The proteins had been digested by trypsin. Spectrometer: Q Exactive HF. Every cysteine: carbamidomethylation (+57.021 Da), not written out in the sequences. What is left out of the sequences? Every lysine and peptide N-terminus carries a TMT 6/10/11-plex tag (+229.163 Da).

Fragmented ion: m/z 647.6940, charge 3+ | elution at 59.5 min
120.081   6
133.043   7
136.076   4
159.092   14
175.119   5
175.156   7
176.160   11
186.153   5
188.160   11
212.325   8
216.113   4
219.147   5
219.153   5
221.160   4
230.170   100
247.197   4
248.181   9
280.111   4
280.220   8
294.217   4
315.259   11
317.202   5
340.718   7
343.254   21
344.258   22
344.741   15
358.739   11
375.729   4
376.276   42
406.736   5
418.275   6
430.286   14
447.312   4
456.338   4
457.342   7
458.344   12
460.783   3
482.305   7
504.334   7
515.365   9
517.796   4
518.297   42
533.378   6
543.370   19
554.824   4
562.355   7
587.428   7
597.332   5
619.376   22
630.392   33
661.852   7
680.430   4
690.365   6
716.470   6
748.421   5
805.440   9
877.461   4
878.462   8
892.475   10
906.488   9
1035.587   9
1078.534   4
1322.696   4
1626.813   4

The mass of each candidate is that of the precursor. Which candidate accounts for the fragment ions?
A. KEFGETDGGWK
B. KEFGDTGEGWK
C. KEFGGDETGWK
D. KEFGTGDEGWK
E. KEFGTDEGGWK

Choice B, KEFGDTGEGWK. Matched b and y fragment ions: 13 for A, 18 for B, 12 for C, 14 for D and 13 for E.

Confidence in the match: near certain
Marked peaks:
| m/z | ion |
|---|---|
| 376.276 | y1 |
| 562.355 | y2 |
| 619.376 | y3 |
| 748.421 | y4 |
| 805.440 | y5 |
| 906.488 | y6 |
| 1078.534 | y8 |
| 587.428 | b1 |
| 294.217 | b1^2 |
| 716.470 | b2 |
| 358.739 | b2^2 |
| 460.783 | b4^2 |
| 1035.587 | b5 |
| 518.297 | b5^2 |
| 597.332 | b7^2 |
| 1322.696 | b8 |
| 661.852 | b8^2 |
| 690.365 | b9^2 |
| 120.081 | F immonium |
| 159.092 | W immonium |
| 230.170 | whole tag |